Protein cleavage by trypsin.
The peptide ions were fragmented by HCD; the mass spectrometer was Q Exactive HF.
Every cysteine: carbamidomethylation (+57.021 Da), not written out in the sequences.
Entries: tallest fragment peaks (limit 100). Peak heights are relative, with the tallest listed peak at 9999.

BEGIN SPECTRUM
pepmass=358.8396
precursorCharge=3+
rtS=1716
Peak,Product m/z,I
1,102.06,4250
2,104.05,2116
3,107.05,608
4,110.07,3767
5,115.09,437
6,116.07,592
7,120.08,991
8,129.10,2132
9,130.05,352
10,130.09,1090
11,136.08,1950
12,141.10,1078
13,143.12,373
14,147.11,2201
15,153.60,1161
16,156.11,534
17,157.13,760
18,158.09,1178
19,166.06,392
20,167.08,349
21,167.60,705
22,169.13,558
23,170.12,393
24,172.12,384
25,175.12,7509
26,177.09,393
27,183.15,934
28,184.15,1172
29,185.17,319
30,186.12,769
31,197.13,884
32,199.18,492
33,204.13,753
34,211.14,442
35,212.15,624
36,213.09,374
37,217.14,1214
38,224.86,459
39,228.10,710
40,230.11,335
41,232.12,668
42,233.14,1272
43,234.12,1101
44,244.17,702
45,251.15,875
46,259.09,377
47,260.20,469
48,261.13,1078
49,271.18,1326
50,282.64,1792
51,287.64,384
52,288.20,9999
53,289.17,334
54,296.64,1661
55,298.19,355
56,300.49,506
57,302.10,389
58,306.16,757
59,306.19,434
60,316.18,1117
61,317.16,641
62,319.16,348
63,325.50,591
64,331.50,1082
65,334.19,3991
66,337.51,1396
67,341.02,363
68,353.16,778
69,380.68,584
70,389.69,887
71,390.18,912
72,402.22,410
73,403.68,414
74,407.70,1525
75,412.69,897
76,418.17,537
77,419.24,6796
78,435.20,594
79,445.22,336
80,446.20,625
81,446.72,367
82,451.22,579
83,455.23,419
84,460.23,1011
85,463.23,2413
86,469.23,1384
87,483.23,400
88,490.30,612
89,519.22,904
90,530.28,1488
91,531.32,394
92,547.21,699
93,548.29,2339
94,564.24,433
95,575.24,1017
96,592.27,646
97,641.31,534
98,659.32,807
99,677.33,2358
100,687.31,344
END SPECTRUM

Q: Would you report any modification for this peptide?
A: Yes, this peptide has oxidation on M1.

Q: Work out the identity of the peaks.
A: 175.12 y1 +R | 288.20 y2 +I | 419.24 y3 +M | 548.29 y4 +E | 677.33 y5 +E | 407.70 y6 2+ +H | 158.09 y1-NH3 | 271.18 y2-NH3 | 402.22 y3-NH3 | 530.28 y4-H2O | 659.32 y5-H2O | 455.23 y7-H2O 2+ | 197.13 b2-CH4SO | 334.19 b3-CH4SO | 463.23 b4-CH4SO | 592.27 b5-CH4SO | 337.51 precursor-CH4SO 3+ | 353.16 precursor-NH3 3+ | 102.06 imm. E | 104.05 imm. M | 110.07 imm. H

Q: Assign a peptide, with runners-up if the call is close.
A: M(+15.99)LHEEMIR [very high]

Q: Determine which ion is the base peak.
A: m/z 288.20 represents y2, namely the last 2 residues (IR), charge 1+.